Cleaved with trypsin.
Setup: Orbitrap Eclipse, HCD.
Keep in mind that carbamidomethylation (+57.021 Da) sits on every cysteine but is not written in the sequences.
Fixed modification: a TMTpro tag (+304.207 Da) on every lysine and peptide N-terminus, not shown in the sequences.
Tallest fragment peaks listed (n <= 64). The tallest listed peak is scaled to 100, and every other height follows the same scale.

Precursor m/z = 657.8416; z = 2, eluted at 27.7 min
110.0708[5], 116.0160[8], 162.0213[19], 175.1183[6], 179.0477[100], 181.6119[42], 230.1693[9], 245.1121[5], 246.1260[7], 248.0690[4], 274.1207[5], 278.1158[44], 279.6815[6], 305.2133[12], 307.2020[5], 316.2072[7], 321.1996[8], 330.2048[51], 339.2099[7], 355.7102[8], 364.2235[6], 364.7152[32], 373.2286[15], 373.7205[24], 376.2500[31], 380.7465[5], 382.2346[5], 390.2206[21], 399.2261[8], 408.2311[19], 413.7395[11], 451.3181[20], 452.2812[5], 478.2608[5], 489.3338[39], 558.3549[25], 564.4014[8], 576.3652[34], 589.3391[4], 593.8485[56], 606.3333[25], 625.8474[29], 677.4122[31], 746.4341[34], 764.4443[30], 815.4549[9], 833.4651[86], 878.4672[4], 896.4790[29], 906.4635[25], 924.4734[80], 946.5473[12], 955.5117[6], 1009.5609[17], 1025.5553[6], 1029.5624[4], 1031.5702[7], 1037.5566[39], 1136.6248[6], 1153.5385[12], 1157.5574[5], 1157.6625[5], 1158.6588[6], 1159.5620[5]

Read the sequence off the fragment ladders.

The 2+ precursor at m/z 657.8416 corresponds to a neutral mass of 1313.669 Da.

b ions, from the N-terminus, starting at a proton (1.007):
b1 376.2500: +375.2427 = A with the terminal +304.21
b2 489.3338: +113.0838 = L/I
b3 576.3652: +87.0314 = S
b4 677.4122: +101.0470 = T
b5 764.4443: +87.0321 = S
b6 924.4734: +160.0291 = C(+57.02)
b7 1037.5566: +113.0832 = L/I
b8 1136.6248: +99.0682 = V
Subtract the last b ion from the whole peptide (MH+, less water): 160.04 = C(+57.02)

Matched peptide: ALSTSCLVC. Calculated mass: 1313.664 Da. The ladders do not distinguish L from I.

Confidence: probable
Labelled peaks: 179.0477 -> y1; 246.1260 -> internal-CL-CO; 248.0690 -> internal-SC; 274.1207 -> internal-CL; 278.1158 -> y2; 305.2133 -> tag ion; 376.2500 -> b1; 489.3338 -> b2; 558.3549 -> b3-H2O; 576.3652 -> b3; 677.4122 -> b4; 746.4341 -> b5-H2O; 764.4443 -> b5; 896.4790 -> a6; 906.4635 -> b6-H2O; 924.4734 -> b6; 1009.5609 -> a7; 1037.5566 -> b7; 1136.6248 -> b8